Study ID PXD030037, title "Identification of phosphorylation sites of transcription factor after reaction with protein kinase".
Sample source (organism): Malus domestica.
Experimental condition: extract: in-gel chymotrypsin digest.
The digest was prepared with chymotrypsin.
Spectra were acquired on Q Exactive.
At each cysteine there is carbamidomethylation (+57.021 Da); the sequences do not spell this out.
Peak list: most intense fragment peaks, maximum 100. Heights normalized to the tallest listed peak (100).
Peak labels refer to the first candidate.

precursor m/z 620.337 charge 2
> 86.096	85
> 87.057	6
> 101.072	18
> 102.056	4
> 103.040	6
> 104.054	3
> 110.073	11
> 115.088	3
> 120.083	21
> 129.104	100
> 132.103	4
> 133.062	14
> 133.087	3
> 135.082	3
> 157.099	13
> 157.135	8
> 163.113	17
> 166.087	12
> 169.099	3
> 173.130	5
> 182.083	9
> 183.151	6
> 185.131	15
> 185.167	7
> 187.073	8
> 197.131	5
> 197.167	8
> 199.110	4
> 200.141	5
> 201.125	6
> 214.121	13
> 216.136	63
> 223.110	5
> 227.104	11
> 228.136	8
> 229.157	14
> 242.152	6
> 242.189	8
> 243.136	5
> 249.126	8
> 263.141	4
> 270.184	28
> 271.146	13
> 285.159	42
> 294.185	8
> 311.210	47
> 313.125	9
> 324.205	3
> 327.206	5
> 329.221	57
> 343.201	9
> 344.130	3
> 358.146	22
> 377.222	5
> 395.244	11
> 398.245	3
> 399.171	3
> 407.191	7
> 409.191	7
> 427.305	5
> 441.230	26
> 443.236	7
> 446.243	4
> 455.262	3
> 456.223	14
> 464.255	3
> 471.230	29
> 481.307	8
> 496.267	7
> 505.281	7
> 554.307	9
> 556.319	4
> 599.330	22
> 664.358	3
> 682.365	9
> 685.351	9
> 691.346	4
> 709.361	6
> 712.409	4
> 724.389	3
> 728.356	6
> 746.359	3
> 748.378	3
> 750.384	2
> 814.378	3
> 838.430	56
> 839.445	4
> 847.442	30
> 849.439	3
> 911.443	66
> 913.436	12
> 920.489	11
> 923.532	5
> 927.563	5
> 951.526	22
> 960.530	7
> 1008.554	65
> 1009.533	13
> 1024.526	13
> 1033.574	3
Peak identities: y1 = 166.087, y2 = 313.125, y4 = 554.307, y5 = 685.351, y6 = 814.378, y7 = 911.443, y7++ = 456.223, y8 = 1024.526, b2 = 216.136, b3 = 329.221, y2-CH4SO = 249.126, y3-CH4SO = 377.222, y7-CH4SO = 847.442, y8-CH4SO = 960.530, b2-NH3 = 199.110, b3-H2O = 311.210, b8-H2O++ = 455.262, int PEM = 358.146, int LPEM = 471.230, int PEMLK = 599.330, int PEMLKM(ox) = 746.359, Imm-L/I = 86.096, Imm-E = 102.056, Imm-M = 104.054, Imm-F = 120.083
Suggested sequence: SKLPEMLKM(ox)F
Confidence: confident
Alternative assignments: nothing close
Modifications: oxidation on M9; Elemental formula: C56H94N12O15S2; Calculated monoisotopic mass: 1238.6403 Da; Share of listed intensity explained: 40%; Bond coverage: 7 of 9; Source protein: Glutathione S-transferase class-mu 26 kDa isozyme (P08515); Organism: Schistosoma japonicum; Order not fixed by the main ion series: S1-K2, L7-K8